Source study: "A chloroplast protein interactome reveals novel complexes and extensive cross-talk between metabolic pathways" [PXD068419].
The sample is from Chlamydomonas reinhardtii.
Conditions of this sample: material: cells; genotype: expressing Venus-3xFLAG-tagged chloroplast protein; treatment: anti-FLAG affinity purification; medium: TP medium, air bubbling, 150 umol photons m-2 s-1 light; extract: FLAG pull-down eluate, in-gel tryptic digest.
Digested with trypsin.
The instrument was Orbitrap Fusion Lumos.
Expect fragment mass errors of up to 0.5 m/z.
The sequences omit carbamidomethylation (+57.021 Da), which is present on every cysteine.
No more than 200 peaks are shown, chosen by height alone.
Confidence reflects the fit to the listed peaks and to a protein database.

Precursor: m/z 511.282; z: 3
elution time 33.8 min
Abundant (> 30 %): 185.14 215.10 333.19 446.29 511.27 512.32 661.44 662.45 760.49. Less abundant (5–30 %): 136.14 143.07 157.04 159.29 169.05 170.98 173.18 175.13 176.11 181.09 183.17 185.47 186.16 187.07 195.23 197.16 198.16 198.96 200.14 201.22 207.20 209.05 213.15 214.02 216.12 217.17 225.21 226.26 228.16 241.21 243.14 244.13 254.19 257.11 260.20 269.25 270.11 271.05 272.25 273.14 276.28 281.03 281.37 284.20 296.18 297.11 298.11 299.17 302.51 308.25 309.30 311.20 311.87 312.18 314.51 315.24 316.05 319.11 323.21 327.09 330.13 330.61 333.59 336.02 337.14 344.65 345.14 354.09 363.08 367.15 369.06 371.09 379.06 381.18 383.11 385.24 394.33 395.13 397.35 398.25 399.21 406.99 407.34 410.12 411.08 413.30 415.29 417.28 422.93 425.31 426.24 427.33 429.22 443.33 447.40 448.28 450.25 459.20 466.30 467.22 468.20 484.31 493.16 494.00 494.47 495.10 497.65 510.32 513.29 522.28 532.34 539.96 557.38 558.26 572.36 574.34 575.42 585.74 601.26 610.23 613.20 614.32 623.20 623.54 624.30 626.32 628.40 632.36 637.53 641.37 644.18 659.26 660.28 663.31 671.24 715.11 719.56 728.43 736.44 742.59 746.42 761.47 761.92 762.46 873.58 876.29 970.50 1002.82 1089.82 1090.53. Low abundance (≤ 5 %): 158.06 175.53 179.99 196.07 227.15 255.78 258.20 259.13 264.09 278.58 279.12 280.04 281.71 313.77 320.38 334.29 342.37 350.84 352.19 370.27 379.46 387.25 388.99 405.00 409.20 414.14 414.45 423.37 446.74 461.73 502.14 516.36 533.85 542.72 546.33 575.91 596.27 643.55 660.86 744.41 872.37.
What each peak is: 175.13 (y1+); 276.28 (y2+); 333.19 (y3+); 446.29 (y4+); 574.34 (y5+); 661.44 (y6+); 760.49 (y7+); 873.58 (y8+); 243.14 (b2+); 330.13 (b3+); 443.33 (b4+); 659.26 (b6+); 429.22 (y4-NH3+); 312.18 (b3-H2O+); 641.37 (b6-H2O+); 215.10 (a2+); 415.29 (a4+); 660.28 (b6+ isotope); 662.45 (y6+ isotope); 761.47 (y7+ isotope)
Top candidate: ELSLSEIVSQIGTR
Assignment confidence: 0.99
Mods: none | Calculated monoisotopic mass: 1530.8253 Da | Explained intensity: 24% | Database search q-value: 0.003 | Protein's organism: Chlamydomonas reinhardtii | Observed mass: 1530.824 Da | Order taken from the database: E1-L2, S5-E6